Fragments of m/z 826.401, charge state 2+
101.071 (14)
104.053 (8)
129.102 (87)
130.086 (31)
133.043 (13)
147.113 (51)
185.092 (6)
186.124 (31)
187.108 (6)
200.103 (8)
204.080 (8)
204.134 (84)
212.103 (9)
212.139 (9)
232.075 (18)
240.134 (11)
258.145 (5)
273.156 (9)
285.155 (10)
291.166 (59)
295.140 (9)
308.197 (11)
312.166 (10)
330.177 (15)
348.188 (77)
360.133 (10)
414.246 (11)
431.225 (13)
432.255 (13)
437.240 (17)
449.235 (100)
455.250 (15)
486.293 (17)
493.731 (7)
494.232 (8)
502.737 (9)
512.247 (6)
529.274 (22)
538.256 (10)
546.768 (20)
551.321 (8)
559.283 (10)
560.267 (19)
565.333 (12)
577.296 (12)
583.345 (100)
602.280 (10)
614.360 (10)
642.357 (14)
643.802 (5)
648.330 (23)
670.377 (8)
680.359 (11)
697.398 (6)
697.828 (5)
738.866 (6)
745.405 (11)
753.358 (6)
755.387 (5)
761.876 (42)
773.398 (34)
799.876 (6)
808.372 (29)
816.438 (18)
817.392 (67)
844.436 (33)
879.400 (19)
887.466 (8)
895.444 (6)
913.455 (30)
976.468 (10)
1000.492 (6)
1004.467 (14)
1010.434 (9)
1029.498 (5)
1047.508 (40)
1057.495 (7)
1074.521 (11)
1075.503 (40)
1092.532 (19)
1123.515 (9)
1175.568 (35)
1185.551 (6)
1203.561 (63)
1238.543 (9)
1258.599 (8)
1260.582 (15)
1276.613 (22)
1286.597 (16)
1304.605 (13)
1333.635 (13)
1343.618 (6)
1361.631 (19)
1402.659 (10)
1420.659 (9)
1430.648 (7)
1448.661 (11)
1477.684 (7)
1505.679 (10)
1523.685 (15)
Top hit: EKRDLMAC(+57.02)AQTGSGK (confident, 99%)
Mods: carbamidomethylation on C8; Formula: C65H114N22O24S2; Monoisotopic mass: 1650.7818 Da; Explained intensity: 75%; Bond coverage: 14 of 14; Residues the ladder does not order: none
Interpreted peaks:
mz,ion
101.071,immonium Q
104.053,immonium M
129.102,y1-H2O
130.086,y1-NH3
133.043,immonium C(cam)
147.113,y1
186.124,y2-H2O
187.108,y2-NH3
200.103,internal AQ
204.080,internal AC(+57.02)-CO
204.134,y2
232.075,internal AC(+57.02)
240.134,b2-H2O
258.145,b2
273.156,y3-H2O
291.166,y3
330.177,y4-H2O
348.188,y4
360.133,internal C(+57.02)AQ
414.246,b3
431.225,y5-H2O
449.235,y5
493.731,b8-H2O^2+
494.232,b8-H2O^2+ M+1
502.737,b8^2+
512.247,b4-NH3
529.274,b4
538.256,b9^2+
559.283,y6-H2O
560.267,y6-NH3
577.296,y6
602.280,b10^2+
614.360,a5
642.357,b5
643.802,b11-H2O^2+
648.330,y7
697.828,y13^2+
745.405,a6
755.387,b6-H2O
761.876,y14^2+
773.398,b6
816.438,a7
817.392,p-H2O^2+
844.436,b7
879.400,y9
976.468,a8
1004.467,b8
1010.434,y10
1047.508,a9
1057.495,b9-H2O
1075.503,b9
1123.515,y11
1175.568,a10
1185.551,b10-H2O
1203.561,b10
1238.543,y12
1276.613,a11
1286.597,b11-H2O
1304.605,b11
1333.635,a12
1343.618,b12-H2O
1361.631,b12
1420.659,a13
1430.648,b13-H2O
1448.661,b13
1477.684,a14
1505.679,b14

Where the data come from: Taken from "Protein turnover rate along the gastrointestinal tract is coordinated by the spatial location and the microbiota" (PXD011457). Material from Mus musculus was analysed. Recorded for this sample: fraction: SAX fraction pH 11. The digestion used trypsin. The data were collected using HCD fragmentation.